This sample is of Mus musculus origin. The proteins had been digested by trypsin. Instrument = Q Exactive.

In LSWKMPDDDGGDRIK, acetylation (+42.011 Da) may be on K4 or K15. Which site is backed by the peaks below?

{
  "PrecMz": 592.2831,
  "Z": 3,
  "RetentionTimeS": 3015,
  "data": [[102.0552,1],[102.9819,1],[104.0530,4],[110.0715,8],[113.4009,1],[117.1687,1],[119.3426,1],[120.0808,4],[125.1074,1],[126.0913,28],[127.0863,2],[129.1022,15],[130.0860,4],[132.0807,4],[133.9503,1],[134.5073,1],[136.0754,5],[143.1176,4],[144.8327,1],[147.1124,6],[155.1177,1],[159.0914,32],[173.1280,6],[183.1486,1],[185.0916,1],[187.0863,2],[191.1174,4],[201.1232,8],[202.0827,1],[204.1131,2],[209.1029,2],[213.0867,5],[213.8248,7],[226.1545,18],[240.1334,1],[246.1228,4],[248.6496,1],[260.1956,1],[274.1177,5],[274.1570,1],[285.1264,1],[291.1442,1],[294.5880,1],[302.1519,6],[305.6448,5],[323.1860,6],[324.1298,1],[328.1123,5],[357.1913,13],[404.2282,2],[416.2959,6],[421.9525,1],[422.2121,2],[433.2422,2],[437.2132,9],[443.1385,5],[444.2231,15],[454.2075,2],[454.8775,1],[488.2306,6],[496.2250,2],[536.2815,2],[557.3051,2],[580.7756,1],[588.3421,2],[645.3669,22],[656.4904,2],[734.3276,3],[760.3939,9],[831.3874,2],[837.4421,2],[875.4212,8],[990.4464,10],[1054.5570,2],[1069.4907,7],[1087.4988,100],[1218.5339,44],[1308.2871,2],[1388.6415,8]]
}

Site assignment: K4 (LSWK[+42.0106]MPDDDGGDRIK). With the modification on K4 there is a fit to y6 at 645.3669, y10 at 1087.4988 and y11 at 1218.5339; with it on K15 there is not.

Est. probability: 0.99
Peak labels:
m/z 147.1124: y1
m/z 260.1956: y2
m/z 416.2959: y3
m/z 588.3421: y5
m/z 645.3669: y6
m/z 323.1860: y6++
m/z 760.3939: y7
m/z 875.4212: y8
m/z 990.4464: y9
m/z 1087.4988: y10
m/z 1218.5339: y11
m/z 1388.6415: y12
m/z 831.3874: y14++
m/z 201.1232: b2
m/z 557.3051: b4
m/z 129.1022: y1-H2O
m/z 130.0860: y1-NH3
m/z 1069.4907: y10-H2O
m/z 173.1280: a2
m/z 185.0916: int(PD-CO)
m/z 213.0867: int(PD)
m/z 246.1228: int(SW-CO)
m/z 274.1177: int(SW)
m/z 274.1570: int(K[+42.0106]M-CO)
m/z 302.1519: int(K[+42.0106]M)
m/z 328.1123: int(PDD)
m/z 357.1913: int(WK[+42.0106])
m/z 443.1385: int(PDDD)
m/z 444.2231: int(SWK[+42.0106])
m/z 488.2306: int(WK[+42.0106]M)
m/z 104.0530: imm. M
m/z 126.0913: imm. K(ac)-NH3
m/z 143.1176: imm. K(ac)
m/z 159.0914: imm. W